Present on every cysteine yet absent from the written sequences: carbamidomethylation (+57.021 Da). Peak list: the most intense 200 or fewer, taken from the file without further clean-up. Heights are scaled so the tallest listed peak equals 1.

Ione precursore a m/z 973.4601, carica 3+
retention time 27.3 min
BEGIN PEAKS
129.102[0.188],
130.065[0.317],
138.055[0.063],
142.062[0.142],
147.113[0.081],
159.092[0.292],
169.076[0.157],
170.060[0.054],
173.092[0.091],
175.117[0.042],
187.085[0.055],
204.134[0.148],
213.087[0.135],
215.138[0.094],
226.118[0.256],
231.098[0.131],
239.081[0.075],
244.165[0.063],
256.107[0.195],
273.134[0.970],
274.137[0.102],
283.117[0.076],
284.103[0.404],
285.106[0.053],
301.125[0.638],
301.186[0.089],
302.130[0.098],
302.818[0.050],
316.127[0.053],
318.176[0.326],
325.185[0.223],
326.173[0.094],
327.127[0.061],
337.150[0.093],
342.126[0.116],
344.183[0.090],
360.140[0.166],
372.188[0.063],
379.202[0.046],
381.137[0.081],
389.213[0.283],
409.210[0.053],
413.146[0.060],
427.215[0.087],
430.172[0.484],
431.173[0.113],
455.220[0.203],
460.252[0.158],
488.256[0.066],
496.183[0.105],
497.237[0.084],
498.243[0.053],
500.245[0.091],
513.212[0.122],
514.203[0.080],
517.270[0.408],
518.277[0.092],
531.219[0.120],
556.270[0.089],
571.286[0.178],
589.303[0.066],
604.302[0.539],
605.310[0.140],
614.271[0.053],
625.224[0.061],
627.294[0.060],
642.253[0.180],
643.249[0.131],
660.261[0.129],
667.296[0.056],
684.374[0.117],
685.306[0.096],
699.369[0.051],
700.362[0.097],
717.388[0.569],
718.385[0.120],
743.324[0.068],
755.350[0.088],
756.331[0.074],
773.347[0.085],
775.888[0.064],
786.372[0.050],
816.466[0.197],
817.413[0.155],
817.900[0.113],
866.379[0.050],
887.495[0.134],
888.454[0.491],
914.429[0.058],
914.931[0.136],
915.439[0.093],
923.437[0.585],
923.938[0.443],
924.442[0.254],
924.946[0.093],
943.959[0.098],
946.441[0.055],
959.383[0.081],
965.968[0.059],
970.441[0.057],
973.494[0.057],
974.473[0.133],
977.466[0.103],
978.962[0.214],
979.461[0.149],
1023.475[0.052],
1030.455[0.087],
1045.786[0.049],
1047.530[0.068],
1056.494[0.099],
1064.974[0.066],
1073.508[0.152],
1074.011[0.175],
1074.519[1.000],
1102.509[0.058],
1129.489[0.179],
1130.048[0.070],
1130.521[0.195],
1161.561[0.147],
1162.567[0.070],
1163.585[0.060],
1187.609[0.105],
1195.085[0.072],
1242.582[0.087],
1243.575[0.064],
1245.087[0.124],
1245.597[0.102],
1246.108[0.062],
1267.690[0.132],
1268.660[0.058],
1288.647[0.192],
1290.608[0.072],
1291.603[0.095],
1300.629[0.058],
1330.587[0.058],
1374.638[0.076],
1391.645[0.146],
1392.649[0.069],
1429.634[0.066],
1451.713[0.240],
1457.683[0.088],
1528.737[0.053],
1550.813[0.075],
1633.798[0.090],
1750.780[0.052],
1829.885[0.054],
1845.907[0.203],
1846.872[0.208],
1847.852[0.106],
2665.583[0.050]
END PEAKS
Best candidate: NWETEITAQPDGGKTENCAVLSGAANGK, 99%
Modified residues: only the fixed ones
Molecular formula: C121H192N36O46S
Explained intensity: 61%
From protein: Tetranectin (CLEC3B, P05452)
Precursor neutral mass: 2917.358 Da
Residues the ladder does not order: N1-W2, T7-Q9, P10-D11, G12-K14
Assignments: 129.102 [y1-H2O]; 147.113 [y1]; 159.092 [immonium W]; 173.092 [int TA]; 204.134 [y2]; 213.087 [int PD]; 215.138 [int IT]; 226.118 [int QP]; 231.098 [int ET]; 273.134 [a2]; 274.137 [a2 isotope]; 283.117 [b2-H2O]; 284.103 [b2-NH3]; 285.106 [b2-NH3 isotope]; 301.125 [b2]; 302.130 [b2 isotope]; 316.127 [int WE]; 318.176 [y3]; 326.173 [int TEI-H2O]; 327.127 [int PDGG]; 342.126 [int ETE-H2O]; 344.183 [int TEI]; 360.140 [int ETE]; 372.188 [y4-NH3]; 389.213 [y4]; 413.146 [b3-NH3]; 430.172 [b3]; 431.173 [b3 isotope]; 460.252 [y5]; 500.245 [y6-NH3]; 513.212 [b4-H2O]; 514.203 [b4-NH3]; 517.270 [y6]; 518.277 [y6 isotope]; 531.219 [b4]; 556.270 [int PDGGKT]; 604.302 [y7]; 605.310 [y7 isotope]; 642.253 [b5-H2O]; 660.261 [b5]; 699.369 [y8-H2O]; 700.362 [y8-NH3]; 717.388 [y8]; 718.385 [y8 isotope]; 755.350 [b6-H2O]; 756.331 [b6-NH3]; 773.347 [b6]; 816.466 [y9]; 817.413 [y17^2]; 887.495 [y10]; 914.429 [y19-H2O^2]; 914.931 [y19-NH3^2]; 915.439 [y19-NH3^2 isotope]; 923.437 [y19^2]; 923.938 [y19^2 isotope]; 924.442 [y19^2 2nd isotope]; 924.946 [y19^2 3rd isotope]; 978.962 [y20-NH3^2]; 979.461 [y20-NH3^2 isotope]; 1047.530 [y11]; 1073.508 [b9]; 1130.048 [y23^2]; 1161.561 [y12]; 1162.567 [y12 isotope]; 1245.087 [y25^2]; 1245.597 [y25^2 isotope]; 1246.108 [y25^2 2nd isotope]; 1290.608 [y13]; 1291.603 [y13 isotope]; 1300.629 [y26-H2O^2]; 1374.638 [y14-NH3]; 1391.645 [y14]; 1392.649 [y14 isotope]; 1633.798 [y17]; 1845.907 [y19]

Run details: This sample is of Homo sapiens origin. The sample: material: serum; clinical group: HLA-conferred type 1 diabetes risk; time: time of delivery. Peptides were generated by digestion with trypsin. The peptide ions were fragmented by HCD; the mass spectrometer was Q Exactive HF.